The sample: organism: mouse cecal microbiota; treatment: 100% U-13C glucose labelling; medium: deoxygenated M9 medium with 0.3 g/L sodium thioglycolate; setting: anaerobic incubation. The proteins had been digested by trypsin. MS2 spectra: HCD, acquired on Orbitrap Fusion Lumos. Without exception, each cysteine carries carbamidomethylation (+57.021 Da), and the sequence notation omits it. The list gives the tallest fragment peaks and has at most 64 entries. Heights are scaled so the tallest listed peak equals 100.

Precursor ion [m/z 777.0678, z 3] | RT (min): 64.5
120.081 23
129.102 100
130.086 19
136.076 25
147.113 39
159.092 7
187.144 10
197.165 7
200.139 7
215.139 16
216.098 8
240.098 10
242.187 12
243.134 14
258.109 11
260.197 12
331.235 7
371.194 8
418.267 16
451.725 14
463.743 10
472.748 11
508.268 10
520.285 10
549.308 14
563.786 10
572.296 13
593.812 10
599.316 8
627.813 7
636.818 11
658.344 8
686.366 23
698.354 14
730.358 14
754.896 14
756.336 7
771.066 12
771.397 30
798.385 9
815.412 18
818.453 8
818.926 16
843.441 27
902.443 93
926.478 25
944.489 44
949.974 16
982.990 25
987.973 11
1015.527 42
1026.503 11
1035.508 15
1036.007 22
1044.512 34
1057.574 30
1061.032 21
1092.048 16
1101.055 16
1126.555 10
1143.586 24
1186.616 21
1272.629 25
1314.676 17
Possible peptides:
#1 KIGGQDMLTIEQISEHMSAIK - very strong, 99%
Molecular formula: C99H169N27O33S2 | Theoretical neutral mass: 2328.1818 Da | Precursor error: -0.1 ppm | Share of listed intensity explained: 82% | Bond coverage: 17 of 20 | Measured neutral mass: 2328.182 Da
Assigned peaks:
120.081 23 none
129.102 100 y1-H2O
130.086 19 y1-NH3
136.076 25 none
147.113 39 y1
159.092 7 none
187.144 10 internal LT-CO
197.165 7 none
200.139 7 none
215.139 16 internal LT
216.098 8 none
240.098 10 internal EQ-H2O
242.187 12 b2
243.134 14 internal IE
258.109 11 internal EQ
260.197 12 y2
331.235 7 y3
371.194 8 internal IEQ
418.267 16 y4
451.725 14 y8++
463.743 10 b9-H2O++
472.748 11 b9++
508.268 10 y9++
520.285 10 b10-H2O++
549.308 14 y5
563.786 10 y10-NH3++
572.296 13 y10++
593.812 10 b11++
599.316 8 b6
627.813 7 y11-H2O++
636.818 11 y11++
658.344 8 none
686.366 23 y6
698.354 14 none
730.358 14 b7
754.896 14 none
756.336 7 none
771.066 12 parent-H2O+++
771.397 30 parent-NH3+++
798.385 9 y7-NH3
815.412 18 y7
818.453 8 none
818.926 16 none
843.441 27 b8
902.443 93 y8
926.478 25 b9-H2O
944.489 44 b9
949.974 16 none
982.990 25 none
987.973 11 none
1015.527 42 y9
1026.503 11 b19-H2O++
1035.508 15 b19++
1036.007 22 y19-NH3++
1044.512 34 y19++
1057.574 30 b10
1061.032 21 none
1092.048 16 b20++
1101.055 16 y20++
1126.555 10 y10-NH3
1143.586 24 y10
1186.616 21 b11
1272.629 25 y11
1314.676 17 b12